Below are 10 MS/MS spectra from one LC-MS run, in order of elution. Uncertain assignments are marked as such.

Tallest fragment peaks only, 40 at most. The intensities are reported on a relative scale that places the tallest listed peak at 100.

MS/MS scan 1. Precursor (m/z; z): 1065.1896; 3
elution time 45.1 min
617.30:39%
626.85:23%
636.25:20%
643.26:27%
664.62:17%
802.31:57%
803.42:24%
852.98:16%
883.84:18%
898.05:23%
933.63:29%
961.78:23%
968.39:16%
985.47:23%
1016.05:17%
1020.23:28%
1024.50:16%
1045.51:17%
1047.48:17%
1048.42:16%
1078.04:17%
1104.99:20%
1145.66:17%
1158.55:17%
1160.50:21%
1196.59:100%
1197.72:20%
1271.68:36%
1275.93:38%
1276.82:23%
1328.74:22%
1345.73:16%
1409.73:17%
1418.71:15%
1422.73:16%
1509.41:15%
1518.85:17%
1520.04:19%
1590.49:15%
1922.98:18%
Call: (+229.16)-GAP(+15.99)GDRGEP(+15.99)GPP(+15.99)GPAGFAGP(+15.99)P(+15.99)GADGQP(+15.99)GAK(+229.16) (fair, 65%)
Observed mass: 3192.547 Da
Fragment annotation:
| m/z | ion |
|---|---|
| 617.30 | y4 |
| 626.85 | b11^2 |
| 636.25 | y11^2 |
| 643.26 | b5 |
| 802.31 | y6 or y15^2 |
| 898.05 | b17^2 |
| 933.63 | b18^2 |
| 961.78 | b19^2 |
| 968.39 | b8-17 |
| 985.47 | b8 |
| 1020.23 | y20^2 |
| 1045.51 | y9 |
| 1104.99 | y22^2 |
| 1158.55 | y10 |
| 1160.50 | y23-18^2 |
| 1196.59 | b24^2 |
| 1271.68 | y11 |
| 1275.93 | y25^2 |
| 1328.74 | y12 |
| 1345.73 | b27^2 |
| 1409.73 | b29^2 or y28-18^2 |
| 1418.71 | y28^2 |
| 1422.73 | b13 |
| 1922.98 | b19 |

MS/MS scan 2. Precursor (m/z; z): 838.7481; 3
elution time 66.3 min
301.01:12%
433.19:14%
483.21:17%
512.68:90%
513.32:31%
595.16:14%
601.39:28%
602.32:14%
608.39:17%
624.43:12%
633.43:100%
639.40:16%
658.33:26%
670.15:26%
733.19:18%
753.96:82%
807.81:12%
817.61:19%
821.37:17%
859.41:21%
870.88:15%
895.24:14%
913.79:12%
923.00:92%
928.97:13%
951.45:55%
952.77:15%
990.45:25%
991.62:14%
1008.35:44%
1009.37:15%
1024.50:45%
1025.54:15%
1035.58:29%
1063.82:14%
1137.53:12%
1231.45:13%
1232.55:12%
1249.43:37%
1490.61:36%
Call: unknown
Observed mass: 2513.222 Da

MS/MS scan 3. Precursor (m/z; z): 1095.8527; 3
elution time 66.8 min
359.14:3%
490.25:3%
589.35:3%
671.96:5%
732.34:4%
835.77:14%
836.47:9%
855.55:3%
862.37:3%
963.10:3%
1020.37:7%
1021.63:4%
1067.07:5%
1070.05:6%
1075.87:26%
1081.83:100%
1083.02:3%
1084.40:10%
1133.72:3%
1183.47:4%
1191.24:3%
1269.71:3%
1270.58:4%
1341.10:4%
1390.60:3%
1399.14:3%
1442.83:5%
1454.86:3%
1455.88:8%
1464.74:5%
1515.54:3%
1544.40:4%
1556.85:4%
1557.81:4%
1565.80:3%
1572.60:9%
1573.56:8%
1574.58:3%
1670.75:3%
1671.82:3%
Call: (+229.16)-MELERPGGNEITR(+0.98)GGSTSYGTGSETESPR (fair, 65%); (+229.16)-MELERPGGN(+0.98)EITRGGSTSYGTGSETESPR (speculative, 10%); (+229.16)-MELERPGGNEITRGGSTSYGTGSETESPR at M+1 (speculative, 5%)
Observed mass: 3284.536 Da
Fragment annotation, taking the likeliest candidate:
| m/z | ion |
|---|---|
| 359.14 | y3 |
| 490.25 | b2 |
| 589.35 | y5 |
| 671.96 | b10^2 |
| 732.34 | b4 |
| 862.37 | y8 |
| 1020.37 | y10 |
| 1133.72 | b19^2 |
| 1183.47 | y11 |
| 1270.58 | y12 |
| 1455.88 | b26-17^2 or b11 |
| 1515.54 | y15 |
| 1556.85 | b12 |
| 1557.81 | b12 iso1 |
| 1572.60 | y16 |
| 1573.56 | y16 iso1 |

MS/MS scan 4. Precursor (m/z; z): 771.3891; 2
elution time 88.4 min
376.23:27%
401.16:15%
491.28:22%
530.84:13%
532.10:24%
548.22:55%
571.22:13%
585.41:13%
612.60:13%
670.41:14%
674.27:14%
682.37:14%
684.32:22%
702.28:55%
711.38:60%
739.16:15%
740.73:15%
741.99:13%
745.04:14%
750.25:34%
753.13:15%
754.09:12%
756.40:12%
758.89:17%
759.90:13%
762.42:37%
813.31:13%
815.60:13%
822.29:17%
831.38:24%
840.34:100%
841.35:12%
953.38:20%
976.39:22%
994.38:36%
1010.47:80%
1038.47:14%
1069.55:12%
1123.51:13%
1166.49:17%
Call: AMDTLGIEYGDK(+229.16) (firm, 99%)
Observed mass: 1540.764 Da
Fragment annotation:
| m/z | ion |
|---|---|
| 376.23 | y1 |
| 401.16 | b4-18 |
| 491.28 | y2 |
| 532.10 | b5 |
| 548.22 | y3 |
| 571.22 | b6-18 |
| 670.41 | y10^2 |
| 674.27 | a7 |
| 684.32 | b7-18 |
| 702.28 | b7 |
| 711.38 | y4 |
| 762.42 | precursor-18^2 |
| 813.31 | b8-18 |
| 831.38 | b8 |
| 840.34 | y5 |
| 841.35 | y5 iso1 |
| 953.38 | y6 |
| 976.39 | b9-18 |
| 994.38 | b9 |
| 1010.47 | y7 |
| 1123.51 | y8 |
| 1166.49 | b11 |

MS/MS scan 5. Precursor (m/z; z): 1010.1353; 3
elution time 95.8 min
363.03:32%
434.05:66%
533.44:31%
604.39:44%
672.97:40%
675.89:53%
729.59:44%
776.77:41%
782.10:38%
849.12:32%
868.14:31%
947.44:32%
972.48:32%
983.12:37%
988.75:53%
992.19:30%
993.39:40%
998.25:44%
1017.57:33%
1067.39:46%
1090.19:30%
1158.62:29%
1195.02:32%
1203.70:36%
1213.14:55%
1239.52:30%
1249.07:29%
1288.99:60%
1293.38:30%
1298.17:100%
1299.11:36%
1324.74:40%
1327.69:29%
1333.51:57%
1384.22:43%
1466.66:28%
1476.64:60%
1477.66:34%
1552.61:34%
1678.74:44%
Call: (+229.16)-GAGAASSTDSLDTLSN(+0.98)GPEGC(+57.02)M(+15.99)VAVATSR (good, 85%)
Observed mass: 3027.384 Da
Fragment annotation:
| m/z | ion |
|---|---|
| 363.03 | y3 |
| 434.05 | y4 |
| 604.39 | y6 |
| 675.89 | y13^2 |
| 776.77 | y15^2 |
| 947.44 | b9 |
| 972.48 | b19-18^2 |
| 998.25 | y19^2 |
| 1067.39 | y10 |
| 1090.19 | b21^2 |
| 1213.14 | b23^2 |
| 1239.52 | b24-18^2 |
| 1288.99 | b25-18^2 |
| 1293.38 | y12 |
| 1298.17 | b25^2 |
| 1324.74 | b26-18^2 |
| 1327.69 | y27-17^2 |
| 1333.51 | b26^2 |
| 1384.22 | b27^2 |
| 1476.64 | b14 |
| 1477.66 | b14 iso1 |
| 1552.61 | y15 |
| 1678.74 | b16 |

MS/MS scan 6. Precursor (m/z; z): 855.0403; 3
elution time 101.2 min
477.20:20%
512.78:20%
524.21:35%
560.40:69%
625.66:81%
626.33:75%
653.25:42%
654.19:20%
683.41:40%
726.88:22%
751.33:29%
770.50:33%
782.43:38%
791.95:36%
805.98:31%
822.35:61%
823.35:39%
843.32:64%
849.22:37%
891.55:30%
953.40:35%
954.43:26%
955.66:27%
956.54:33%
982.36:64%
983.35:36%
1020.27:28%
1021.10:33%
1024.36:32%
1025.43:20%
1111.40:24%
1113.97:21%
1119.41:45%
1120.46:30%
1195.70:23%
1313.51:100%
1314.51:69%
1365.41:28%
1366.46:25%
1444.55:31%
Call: (+229.16)-TQYEAMASSN(+0.98)MHEAEEWYR (firm, 99%)
Observed mass: 2562.099 Da
Fragment annotation:
| m/z | ion |
|---|---|
| 477.20 | b6^2 |
| 512.78 | b7^2 |
| 524.21 | y3 |
| 560.40 | y8^2 |
| 625.66 | y9^2 |
| 653.25 | y4 |
| 654.19 | y4 iso1 |
| 683.41 | y10^2 |
| 726.88 | y11^2 |
| 751.33 | b4 |
| 770.50 | y12^2 |
| 782.43 | y5 or b12-18^2 |
| 805.98 | y13^2 |
| 822.35 | b5 |
| 823.35 | b5 iso1 |
| 849.22 | precursor-18^3 |
| 891.55 | b14^2 |
| 953.40 | b6 |
| 954.43 | b6 iso1 |
| 955.66 | b15^2 |
| 982.36 | y7 |
| 983.35 | y7 iso1 |
| 1020.27 | b16^2 |
| 1024.36 | b7 |
| 1025.43 | b7 iso1 |
| 1111.40 | b8 |
| 1113.97 | b17^2 |
| 1119.41 | y8 |
| 1120.46 | y8 iso1 |
| 1313.51 | b10 |
| 1314.51 | b10 iso1 |
| 1365.41 | y10 |
| 1366.46 | y10 iso1 |
| 1444.55 | b11 |

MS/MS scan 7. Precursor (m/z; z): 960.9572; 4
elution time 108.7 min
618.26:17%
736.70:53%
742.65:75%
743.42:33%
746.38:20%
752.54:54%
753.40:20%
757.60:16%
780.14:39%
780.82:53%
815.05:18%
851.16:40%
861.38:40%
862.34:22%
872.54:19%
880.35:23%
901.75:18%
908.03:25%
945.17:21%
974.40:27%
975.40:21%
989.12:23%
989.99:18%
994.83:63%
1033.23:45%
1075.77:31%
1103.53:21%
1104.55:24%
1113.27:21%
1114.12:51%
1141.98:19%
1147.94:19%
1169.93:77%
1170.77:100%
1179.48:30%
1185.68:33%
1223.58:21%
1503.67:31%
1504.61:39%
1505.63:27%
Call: (+229.16)-DIASTPHELYR(+0.98)NDYATM(+15.99)LPDSTEIDQDTINR (speculative, 20%); (+229.16)-DIASTPHELYRN(+0.98)DYATM(+15.99)LPDSTEIDQDTINR (speculative, 15%)
These differ only in where the modification sits.
Observed mass: 3839.800 Da
Fragment annotation, taking the likeliest candidate:
| m/z | ion |
|---|---|
| 618.26 | y5 |
| 742.65 | b17^3 |
| 746.38 | y6 |
| 752.54 | y13^2 |
| 757.60 | b11^2 |
| 780.14 | b18^3 |
| 851.16 | b20^3 |
| 861.38 | y7 |
| 862.34 | y7 iso1 |
| 974.40 | y8 |
| 975.40 | y8 iso1 |
| 989.12 | b15^2 |
| 1103.53 | y9 |
| 1113.27 | b17^2 |
| 1169.93 | b18^2 |
| 1503.67 | y13 |

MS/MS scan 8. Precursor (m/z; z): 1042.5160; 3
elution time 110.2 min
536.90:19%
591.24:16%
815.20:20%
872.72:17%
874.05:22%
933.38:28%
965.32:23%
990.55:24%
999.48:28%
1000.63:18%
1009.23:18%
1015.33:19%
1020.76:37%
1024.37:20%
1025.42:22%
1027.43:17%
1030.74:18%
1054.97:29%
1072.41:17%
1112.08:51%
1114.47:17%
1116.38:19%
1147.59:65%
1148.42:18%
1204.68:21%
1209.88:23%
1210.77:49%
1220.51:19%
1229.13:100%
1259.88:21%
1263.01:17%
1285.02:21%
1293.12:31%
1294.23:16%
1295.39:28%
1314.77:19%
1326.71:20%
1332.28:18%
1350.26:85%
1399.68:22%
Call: VVEVNQYANEC(+57.02)AEENHPDLPLIQSK(+229.16) (good, 90%)
Observed mass: 3124.526 Da
Fragment annotation:
| m/z | ion |
|---|---|
| 591.24 | y3 |
| 990.55 | y15^2 |
| 999.48 | b9-18 |
| 1000.63 | b9-18 iso1 |
| 1027.43 | y7 |
| 1054.97 | y16^2 |
| 1112.08 | y17^2 |
| 1147.59 | y18^2 |
| 1229.13 | y19^2 |
| 1293.12 | y20^2 |
| 1332.28 | b23^2 |
| 1350.26 | y21^2 |
| 1399.68 | y22^2 |

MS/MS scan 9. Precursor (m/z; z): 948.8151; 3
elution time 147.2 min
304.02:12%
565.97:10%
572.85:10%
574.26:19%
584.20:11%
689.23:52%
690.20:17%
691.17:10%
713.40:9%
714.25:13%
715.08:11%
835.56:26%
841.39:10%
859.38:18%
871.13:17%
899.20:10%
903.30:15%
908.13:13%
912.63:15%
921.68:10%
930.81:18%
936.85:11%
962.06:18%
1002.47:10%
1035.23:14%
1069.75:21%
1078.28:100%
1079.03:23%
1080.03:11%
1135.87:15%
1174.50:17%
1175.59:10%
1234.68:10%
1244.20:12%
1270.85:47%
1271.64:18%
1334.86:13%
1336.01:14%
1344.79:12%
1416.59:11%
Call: (+229.16)-QTDDLRGEIAVLEATVQNNQDER at M+1 (good, 90%)
Observed mass: 2843.423 Da (M+1 peak)
Fragment annotation:
| m/z | ion |
|---|---|
| 304.02 | y2 |
| 572.85 | b8^2 |
| 574.26 | b3 |
| 689.23 | b4 |
| 690.20 | b4 iso1 |
| 714.25 | b11^2 |
| 835.56 | b13^2 |
| 841.39 | y15-18^2 |
| 871.13 | b14^2 |
| 903.30 | y7 |
| 912.63 | b15-18^2 |
| 921.68 | b15^2 |
| 962.06 | b16-18^2 |
| 1002.47 | y8 |
| 1035.23 | b17^2 |
| 1078.28 | y19^2 |
| 1135.87 | y20^2 |
| 1174.50 | y10 |
| 1175.59 | y10 iso1 |
| 1234.68 | y22-18^2 |
| 1270.85 | b21^2 |
| 1416.59 | y12 |

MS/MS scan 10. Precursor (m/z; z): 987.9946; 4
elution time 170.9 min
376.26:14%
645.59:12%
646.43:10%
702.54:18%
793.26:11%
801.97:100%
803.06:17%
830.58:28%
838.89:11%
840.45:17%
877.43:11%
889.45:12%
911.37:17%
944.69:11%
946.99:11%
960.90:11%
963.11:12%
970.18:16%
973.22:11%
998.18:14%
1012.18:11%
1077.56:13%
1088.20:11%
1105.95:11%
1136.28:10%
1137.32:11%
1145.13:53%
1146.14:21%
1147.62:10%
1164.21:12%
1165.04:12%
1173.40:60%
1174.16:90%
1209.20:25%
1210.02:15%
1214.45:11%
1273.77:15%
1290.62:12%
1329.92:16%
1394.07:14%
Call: (+229.16)-DAGPNGVASYELQAGPEAQELFGLQVAEDQEEK(+229.16) at M+1 (good, 90%)
Observed mass: 3947.949 Da (M+1 peak)
Fragment annotation:
| m/z | ion |
|---|---|
| 376.26 | y1 |
| 702.54 | b12^2 |
| 801.97 | b14^2 |
| 830.58 | b15^2 |
| 840.45 | b7 |
| 877.43 | y5 |
| 911.37 | b8 |
| 970.18 | b18-18^2 |
| 1077.56 | y7 |
| 1136.28 | y18-18^2 |
| 1145.13 | y18^2 |
| 1164.21 | b21^2 |
| 1173.40 | y19^2 |
| 1209.20 | y20^2 |
| 1290.62 | b11 |
| 1329.92 | y22^2 |
| 1394.07 | y23^2 |

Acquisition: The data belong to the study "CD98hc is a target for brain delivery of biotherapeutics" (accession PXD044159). The sample was taken from Homo sapiens. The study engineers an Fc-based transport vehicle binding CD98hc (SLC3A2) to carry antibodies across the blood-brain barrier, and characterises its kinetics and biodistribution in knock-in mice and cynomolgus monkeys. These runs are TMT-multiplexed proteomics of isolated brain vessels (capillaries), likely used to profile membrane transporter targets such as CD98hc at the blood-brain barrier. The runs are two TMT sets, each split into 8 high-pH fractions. Protease: trypsin. MS2 spectra: CID, acquired on Orbitrap Fusion. Low-resolution MS/MS; allow 0.5 m/z on fragment masses.